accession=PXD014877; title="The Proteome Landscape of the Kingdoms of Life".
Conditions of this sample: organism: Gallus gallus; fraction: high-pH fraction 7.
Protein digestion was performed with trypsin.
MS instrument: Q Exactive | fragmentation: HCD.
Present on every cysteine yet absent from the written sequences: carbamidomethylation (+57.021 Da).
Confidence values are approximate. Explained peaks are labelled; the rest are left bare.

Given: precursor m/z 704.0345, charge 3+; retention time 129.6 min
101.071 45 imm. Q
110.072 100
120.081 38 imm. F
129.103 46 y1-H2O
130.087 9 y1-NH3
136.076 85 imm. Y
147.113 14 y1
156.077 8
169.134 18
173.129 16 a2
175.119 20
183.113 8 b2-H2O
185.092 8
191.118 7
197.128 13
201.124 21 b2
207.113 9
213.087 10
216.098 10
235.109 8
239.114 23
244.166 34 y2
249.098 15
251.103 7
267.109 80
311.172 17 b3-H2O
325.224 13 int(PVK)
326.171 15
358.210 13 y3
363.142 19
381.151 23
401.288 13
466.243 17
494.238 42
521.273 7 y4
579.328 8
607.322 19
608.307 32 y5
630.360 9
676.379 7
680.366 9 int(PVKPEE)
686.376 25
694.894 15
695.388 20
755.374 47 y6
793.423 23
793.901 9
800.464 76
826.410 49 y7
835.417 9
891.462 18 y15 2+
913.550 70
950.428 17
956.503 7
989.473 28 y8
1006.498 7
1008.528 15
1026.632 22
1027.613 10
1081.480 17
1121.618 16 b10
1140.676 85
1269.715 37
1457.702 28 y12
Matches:
- LSQPVKPEELYAFSYNPK	firm
Modified residues: none | Elemental formula: C99H148N22O29 | Explained intensity: 38% | Bonds covered: 11 of 17 | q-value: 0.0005 | Protein match: Phosphatidylinositol-3,5-bisphosphate 3-phosphatase MTMR8 (MTMR8, Q5F452) | Residues: 100-117 | Precursor neutral mass: 2109.082 Da | Order not fixed by the main ion series: L1-S2, P4-K6, P7-L10
Likely interfering peptide: HENIIGINDIIR (2+), giving y1 175.119, b2 267.109, b3 381.151, y3 401.288, b4 494.238, b5 607.322, y5 630.360, y7 800.464, y8 913.550, b9 1006.498, y9 1026.632, y10 1140.676, y11 1269.715